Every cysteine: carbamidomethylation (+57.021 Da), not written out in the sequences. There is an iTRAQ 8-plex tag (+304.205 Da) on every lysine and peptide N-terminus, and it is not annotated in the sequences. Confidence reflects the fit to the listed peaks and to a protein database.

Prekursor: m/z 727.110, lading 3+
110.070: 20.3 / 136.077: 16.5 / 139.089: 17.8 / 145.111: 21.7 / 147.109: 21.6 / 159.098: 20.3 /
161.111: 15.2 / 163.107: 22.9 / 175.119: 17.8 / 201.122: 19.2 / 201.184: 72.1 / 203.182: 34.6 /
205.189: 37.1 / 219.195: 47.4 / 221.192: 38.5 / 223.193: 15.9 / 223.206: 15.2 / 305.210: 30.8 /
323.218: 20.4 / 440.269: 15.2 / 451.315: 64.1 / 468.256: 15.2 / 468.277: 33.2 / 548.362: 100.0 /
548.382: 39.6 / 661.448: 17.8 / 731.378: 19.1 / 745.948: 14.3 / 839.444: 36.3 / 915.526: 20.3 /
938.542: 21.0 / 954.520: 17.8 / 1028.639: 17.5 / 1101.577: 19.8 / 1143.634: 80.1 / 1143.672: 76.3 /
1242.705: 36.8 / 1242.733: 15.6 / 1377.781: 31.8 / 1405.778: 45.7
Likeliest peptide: YKQDVYLLPK
Match probability: 99%
Monoisotopic mass: 2178.3181 Da
Intensity explained: 34%
Bonds covered: 8 of 9
Observed mass: 2178.308 Da
Interpreted peaks:
110.070: 20.3 unknown / 136.077: 16.5 imm. Y / 139.089: 17.8 unknown / 145.111: 21.7 unknown / 147.109: 21.6 unknown / 159.098: 20.3 unknown /
161.111: 15.2 unknown / 163.107: 22.9 unknown / 175.119: 17.8 unknown / 201.122: 19.2 unknown / 201.184: 72.1 unknown / 203.182: 34.6 unknown /
205.189: 37.1 unknown / 219.195: 47.4 unknown / 221.192: 38.5 unknown / 223.193: 15.9 unknown / 223.206: 15.2 unknown / 305.210: 30.8 whole tag /
323.218: 20.4 unknown / 440.269: 15.2 unknown / 451.315: 64.1 y1+ / 468.256: 15.2 unknown / 468.277: 33.2 b1+ / 548.362: 100.0 y2+ /
548.382: 39.6 unknown / 661.448: 17.8 y3+ / 731.378: 19.1 unknown / 745.948: 14.3 unknown / 839.444: 36.3 unknown / 915.526: 20.3 unknown /
938.542: 21.0 unknown / 954.520: 17.8 unknown / 1028.639: 17.5 b3+ / 1101.577: 19.8 unknown / 1143.634: 80.1 unknown / 1143.672: 76.3 b4+ /
1242.705: 36.8 unknown / 1242.733: 15.6 b5+ / 1377.781: 31.8 unknown / 1405.778: 45.7 b6+

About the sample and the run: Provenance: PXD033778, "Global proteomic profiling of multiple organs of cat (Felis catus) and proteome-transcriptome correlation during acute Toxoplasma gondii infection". The biological material was derived from Felis catus. Sample details: time: 7 days post-infection. Peptides were produced with trypsin as the protease. Acquired on TripleTOF 5600.